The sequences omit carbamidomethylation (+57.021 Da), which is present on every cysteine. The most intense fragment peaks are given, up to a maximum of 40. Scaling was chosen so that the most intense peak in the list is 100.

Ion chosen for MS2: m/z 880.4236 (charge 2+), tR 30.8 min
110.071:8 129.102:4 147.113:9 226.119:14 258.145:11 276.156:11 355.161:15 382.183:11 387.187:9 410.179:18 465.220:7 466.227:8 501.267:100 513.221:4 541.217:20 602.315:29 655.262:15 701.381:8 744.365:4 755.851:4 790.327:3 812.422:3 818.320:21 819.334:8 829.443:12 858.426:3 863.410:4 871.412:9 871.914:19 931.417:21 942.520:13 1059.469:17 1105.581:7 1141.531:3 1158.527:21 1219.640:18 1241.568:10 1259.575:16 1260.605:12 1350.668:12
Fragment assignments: 147.11 (y1 +K), 276.16 (y2 +E), 501.27 (y4 +PQ), 602.32 (y5 +T), 701.38 (y6 +V), 829.44 (y7 +Q), 942.52 (y8 +I), 1105.58 (y9 +Y), 1219.64 (y10 +N), 1350.67 (y11 +M), 744.37 (y12 2+ +H), 410.18 (b5), 541.22 (b6 +M), 655.26 (b7 +N), 818.32 (b8 +Y), 931.42 (b9 +I), 1059.47 (b10 +Q), 1158.53 (b11 +V), 1259.58 (b12 +T), 129.10 (y1-H2O), 258.15 (y2-H2O), 387.19 (y3-NH3), 812.42 (y7-NH3), 1241.57 (b12-H2O), 382.18 (a5), 513.22 (a6), 790.33 (a8), 871.41 (precursor-H2O 2+), 871.91 (precursor-NH3 2+), 226.12 (int(PQ)), 355.16 (int(PQE)), 110.07 (Imm-H)
Match: AGSGHMNYIQVTPQEK [firm]
Modifications: none | Formula: C75H118N22O25S | Precursor mass error: -1.9 ppm | Matched intensity: 91% | Backbone bonds with an ion: 11 of 15 | Neutral mass: 1758.833 Da

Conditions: The sample was prepared from Homo sapiens. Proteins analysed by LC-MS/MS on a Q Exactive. Sample details: method: Q Exactive, LC-MS/MS. Which fragmentation method? HCD.